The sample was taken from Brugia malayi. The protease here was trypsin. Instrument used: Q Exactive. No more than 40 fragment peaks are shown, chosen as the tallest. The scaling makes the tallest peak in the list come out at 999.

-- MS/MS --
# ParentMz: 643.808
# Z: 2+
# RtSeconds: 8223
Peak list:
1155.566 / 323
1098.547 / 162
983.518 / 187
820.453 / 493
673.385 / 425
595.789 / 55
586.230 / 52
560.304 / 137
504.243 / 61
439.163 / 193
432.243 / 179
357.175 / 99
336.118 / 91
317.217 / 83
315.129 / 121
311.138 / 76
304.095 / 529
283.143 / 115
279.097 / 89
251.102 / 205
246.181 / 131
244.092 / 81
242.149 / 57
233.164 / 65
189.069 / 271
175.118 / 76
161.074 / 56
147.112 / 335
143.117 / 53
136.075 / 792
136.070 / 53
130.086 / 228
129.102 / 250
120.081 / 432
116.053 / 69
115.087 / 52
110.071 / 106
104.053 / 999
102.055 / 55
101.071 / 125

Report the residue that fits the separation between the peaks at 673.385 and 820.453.
The step is 147.068; phenylalanine (F) has residue mass 147.068 and matches it.

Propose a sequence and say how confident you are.
MGDYFLQDAVK (near certain, 99%)

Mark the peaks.
ion	m/z
immonium Q	101.071
immonium M	104.053
immonium F	120.081
y1-H2O	129.102
y1-NH3	130.086
immonium Y	136.075
y1	147.112
a2	161.074
b2	189.069
internal-LQ	242.149
internal-QD	244.092
y2	246.181
internal-DY-CO	251.102
internal-DY	279.097
internal-YF-CO	283.143
b3	304.095
internal-YF	311.138
internal-QDA	315.129
y3	317.217
internal-GDY	336.118
internal-LQD	357.175
y4	432.243
internal-FLQD	504.243
y5	560.304
y6	673.385
y7	820.453
y8	983.518
y9	1098.547
y10	1155.566

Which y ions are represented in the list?
y1, y2, y3, y4, y5, y6, y7, y8, y9 and y10.

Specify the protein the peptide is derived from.
Bm5654, isoform c (Bm5654, A0A1P6C580), residues 539 to 549 (not unique: other genes encoding it, 1).

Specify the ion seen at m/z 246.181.
Ion: y2. m/z: 246.181. Corresponds to the last 2 residues (VK), charge 1+.